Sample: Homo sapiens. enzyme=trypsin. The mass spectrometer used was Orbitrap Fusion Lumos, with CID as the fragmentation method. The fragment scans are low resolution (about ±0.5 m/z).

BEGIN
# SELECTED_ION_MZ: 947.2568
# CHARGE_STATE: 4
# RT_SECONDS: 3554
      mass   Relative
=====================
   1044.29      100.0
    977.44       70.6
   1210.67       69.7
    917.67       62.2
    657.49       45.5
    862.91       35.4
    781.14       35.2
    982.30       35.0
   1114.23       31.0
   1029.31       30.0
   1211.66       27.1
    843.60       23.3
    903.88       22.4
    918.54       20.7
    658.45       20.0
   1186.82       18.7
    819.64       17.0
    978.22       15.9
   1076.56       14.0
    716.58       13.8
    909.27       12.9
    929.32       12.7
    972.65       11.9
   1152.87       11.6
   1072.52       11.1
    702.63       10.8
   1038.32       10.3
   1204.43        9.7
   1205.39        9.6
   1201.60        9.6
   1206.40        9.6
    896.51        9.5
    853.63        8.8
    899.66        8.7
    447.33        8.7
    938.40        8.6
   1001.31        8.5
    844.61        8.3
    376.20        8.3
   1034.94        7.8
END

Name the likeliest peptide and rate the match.
(tmt)-TLEENK(tmt)EEEGSEPPK(tmt)AETQEGEPIAK(tmt)
Match confidence: 99%

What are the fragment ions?
376.20 y1 | 447.33 y2 | 657.49 y4 | 658.45 y4 13C | 702.63 b4 | 716.58 b8^2+ | 781.14 b9^2+ | 819.64 b16^3+ | 843.60 y6 | 844.61 y6 13C | 862.91 b17^3+ | 896.51 b18^3+ | 917.67 b12^2+ | 972.65 y7 | 977.44 y14^2+ | 982.30 b20^3+ | 1029.31 y22^3+ | 1044.29 b22^3+ | 1152.87 y25^3+ | 1201.60 y9

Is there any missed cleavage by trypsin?
2 missed, following K6 and K15.

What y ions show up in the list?
y1, y2, y4, y6, y7, y9, y14, y22 and y25.